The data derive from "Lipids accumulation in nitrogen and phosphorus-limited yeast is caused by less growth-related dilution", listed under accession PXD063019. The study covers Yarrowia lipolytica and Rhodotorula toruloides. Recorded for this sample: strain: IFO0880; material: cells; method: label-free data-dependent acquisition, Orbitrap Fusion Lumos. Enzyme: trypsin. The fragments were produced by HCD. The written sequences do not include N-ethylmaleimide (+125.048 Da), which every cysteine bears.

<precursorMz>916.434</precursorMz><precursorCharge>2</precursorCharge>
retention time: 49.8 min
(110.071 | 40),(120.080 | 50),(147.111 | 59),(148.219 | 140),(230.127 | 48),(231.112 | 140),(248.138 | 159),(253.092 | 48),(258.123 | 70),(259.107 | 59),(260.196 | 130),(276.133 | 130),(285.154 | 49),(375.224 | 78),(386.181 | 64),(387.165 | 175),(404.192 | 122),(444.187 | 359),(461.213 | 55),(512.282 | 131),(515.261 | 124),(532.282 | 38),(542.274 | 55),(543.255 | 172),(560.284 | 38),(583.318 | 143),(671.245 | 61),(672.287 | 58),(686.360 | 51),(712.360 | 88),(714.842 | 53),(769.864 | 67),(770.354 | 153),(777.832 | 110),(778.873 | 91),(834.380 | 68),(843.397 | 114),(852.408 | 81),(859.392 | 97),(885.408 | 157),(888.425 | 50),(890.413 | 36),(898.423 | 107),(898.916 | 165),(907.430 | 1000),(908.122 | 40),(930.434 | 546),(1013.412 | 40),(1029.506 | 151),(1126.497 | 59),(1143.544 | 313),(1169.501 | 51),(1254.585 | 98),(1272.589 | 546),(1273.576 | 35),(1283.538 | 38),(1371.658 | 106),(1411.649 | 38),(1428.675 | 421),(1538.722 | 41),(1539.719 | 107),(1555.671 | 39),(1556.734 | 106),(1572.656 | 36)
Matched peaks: imm(H) at 110.071 | imm(F) at 120.080 | y1+ at 147.111 | a2+ at 248.138 | int(HD) at 253.092 | b2-H2O+ at 258.123 | b2-NH3+ at 259.107 | y2+ at 260.196 | b2+ at 276.133 | int(QGV) at 285.154 | y3+ at 375.224 | b3-H2O+ at 386.181 | b3-NH3+ at 387.165 | b3+ at 404.192 | b4-NH3+ at 444.187 | b4+ at 461.213 | y4+ at 512.282 | b5-H2O+ at 542.274 | b5-NH3+ at 543.255 | b5+ at 560.284 | y5+ at 583.318 | y6+ at 712.360 | y13++ at 714.842 | y14-H2O++ at 769.864 | y14-NH3++ at 770.354 | b14-H2O++ at 777.832 | y14++ at 778.873 | b15-H2O++ at 834.380 | y7+ at 843.397 | y15++ at 852.408 | b8-NH3+ at 885.408 | precursor-H2O++ at 907.430 | y8+ at 930.434 | y9+ at 1029.506 | y10+ at 1143.544 | y11-H2O+ at 1254.585 | y11+ at 1272.589 | y12+ at 1371.658 | y13-NH3+ at 1411.649 | y13+ at 1428.675 | y14-H2O+ at 1538.722 | y14-NH3+ at 1539.719 | y14+ at 1556.734 | b14+ at 1572.656
First choice: QFQGVENVSMEAHDLK [secure]
Modified residues: none; Chemical formula: C78H122N22O27S; Theoretical neutral mass: 1830.8570 Da; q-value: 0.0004; Neutral mass: 1830.853 Da